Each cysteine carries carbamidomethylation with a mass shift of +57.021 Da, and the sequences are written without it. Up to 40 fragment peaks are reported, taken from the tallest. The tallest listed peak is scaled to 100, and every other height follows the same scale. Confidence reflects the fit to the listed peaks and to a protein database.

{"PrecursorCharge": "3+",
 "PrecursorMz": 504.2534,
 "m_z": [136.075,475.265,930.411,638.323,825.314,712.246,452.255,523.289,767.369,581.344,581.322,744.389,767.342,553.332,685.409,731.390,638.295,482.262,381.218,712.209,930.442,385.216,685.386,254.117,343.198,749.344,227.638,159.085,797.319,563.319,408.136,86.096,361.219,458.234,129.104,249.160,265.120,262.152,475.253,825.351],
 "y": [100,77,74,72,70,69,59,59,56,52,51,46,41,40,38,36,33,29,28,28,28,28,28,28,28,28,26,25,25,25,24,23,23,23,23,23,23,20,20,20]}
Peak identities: {"381.218": "y3", "452.255": "y4", "523.289": "y5", "262.152": "y5²⁺", "638.323": "y6", "767.369": "y7", "930.411": "y8", "385.216": "b4", "482.262": "b5", "581.322": "b6", "744.389": "b7", "129.104": "y1-H2O", "749.344": "y7-H2O", "563.319": "b6-H2O", "86.096": "immonium L/I", "136.075": "immonium Y"}
Candidate: LPSSPVYEDAASFK (firm, 99%)
Modified residues: none
Precursor error: +2.1 ppm
Intensity explained: 47%
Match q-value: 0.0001
Species: Homo sapiens

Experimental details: Taxonomy: Homo sapiens. Protease for the digest: trypsin. Instrument of acquisition: TripleTOF 5600.